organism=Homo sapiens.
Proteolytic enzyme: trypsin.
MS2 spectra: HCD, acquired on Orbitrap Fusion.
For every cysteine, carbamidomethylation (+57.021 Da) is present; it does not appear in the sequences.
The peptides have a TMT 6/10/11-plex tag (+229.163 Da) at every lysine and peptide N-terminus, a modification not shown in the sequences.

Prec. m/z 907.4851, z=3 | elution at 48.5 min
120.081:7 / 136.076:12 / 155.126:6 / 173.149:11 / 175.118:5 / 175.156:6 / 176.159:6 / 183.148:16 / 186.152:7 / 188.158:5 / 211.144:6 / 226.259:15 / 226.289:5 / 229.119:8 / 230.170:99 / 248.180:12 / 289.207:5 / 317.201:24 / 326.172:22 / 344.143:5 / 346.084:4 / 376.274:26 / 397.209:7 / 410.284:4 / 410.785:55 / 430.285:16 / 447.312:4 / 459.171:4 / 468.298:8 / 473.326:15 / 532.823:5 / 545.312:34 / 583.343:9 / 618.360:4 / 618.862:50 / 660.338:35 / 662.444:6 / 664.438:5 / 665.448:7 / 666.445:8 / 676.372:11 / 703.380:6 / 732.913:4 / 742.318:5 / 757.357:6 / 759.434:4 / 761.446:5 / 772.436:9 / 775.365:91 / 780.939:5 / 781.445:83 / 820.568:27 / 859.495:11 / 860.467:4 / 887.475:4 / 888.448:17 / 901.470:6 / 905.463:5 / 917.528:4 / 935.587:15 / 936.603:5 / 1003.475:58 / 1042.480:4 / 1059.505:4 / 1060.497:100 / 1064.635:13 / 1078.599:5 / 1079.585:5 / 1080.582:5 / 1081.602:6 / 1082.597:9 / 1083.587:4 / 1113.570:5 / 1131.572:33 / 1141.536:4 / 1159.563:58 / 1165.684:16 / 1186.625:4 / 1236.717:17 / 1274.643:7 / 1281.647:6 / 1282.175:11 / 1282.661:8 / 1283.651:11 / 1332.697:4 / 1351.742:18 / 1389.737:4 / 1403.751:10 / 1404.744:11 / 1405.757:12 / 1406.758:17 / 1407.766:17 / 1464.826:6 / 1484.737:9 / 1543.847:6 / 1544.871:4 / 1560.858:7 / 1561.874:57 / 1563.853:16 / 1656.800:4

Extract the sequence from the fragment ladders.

Since the precursor at m/z 907.4851 has charge 3+, its neutral mass is 2719.433 Da.

Reading from the C-terminal end, the y series starts at water plus a proton (19.018):
y1 376.274: +357.256 = K(+229.16)
y3 820.568: +444.294 = a gap that may be K(+229.16) + S (this step gives no order)
y4 935.587: +115.019 = D
y5 1064.635: +129.048 = E
y6 1165.684: +101.049 = T
y7 1236.717: +71.033 = A
y8 1351.742: +115.025 = D
y9 1464.826: +113.084 = L/I
y10 1561.874: +97.048 = P
Remainder from the last y ion to MH+: 1158.57 = residues not identified by this step

Reading from the N-terminal end, the b series starts at a proton (1.007):
b1 317.201: +316.194 = S with the terminal +229.16
b2 430.285: +113.084 = L/I
b3 545.312: +115.027 = D
b4 660.338: +115.026 = D
b5 775.365: +115.027 = D
b6 888.448: +113.083 = L/I
b7 1003.475: +115.027 = D
b8 1060.497: +57.022 = G
b9 1159.563: +99.066 = V
b? 1484.737: +325.174 = residues not identified by this step

These steps get as far as SLDDDLDGVPLDATED[gap 444.294]K, leaving the gaps open. Any L could be I.

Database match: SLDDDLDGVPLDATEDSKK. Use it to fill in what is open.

- SK(+229.16): calculated 444.290, observed 444.294
The peptide's calculated mass is 2719.437 Da.

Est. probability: 99%
Peak annotations: y1+ (376.274), y3+ (820.568), y3++ (410.785), y4+ (935.587), y4++ (468.298), y5+ (1064.635), y5++ (532.823), y6+ (1165.684), y6++ (583.343), y7+ (1236.717), y7++ (618.862), y8+ (1351.742), y8++ (676.372), y9+ (1464.826), y9++ (732.913), y10+ (1561.874), y10++ (781.445), y12++ (859.495), b1+ (317.201), b2+ (430.285), b3+ (545.312), b4+ (660.338), b5+ (775.365), b6+ (888.448), b7+ (1003.475), b8+ (1060.497), b9+ (1159.563), b12+ (1484.737), b14+ (1656.800), y10-H2O++ (772.436), b5-H2O+ (757.357), b8-H2O+ (1042.480), a1+ (289.207), a9+ (1131.572), int. PL-CO (183.148), int. PL (211.144), int. LD (229.119), int. PLD (326.172), int. LDD (344.143), int. PLDA (397.209), int. LDDD (459.171), cleaved tag (230.170)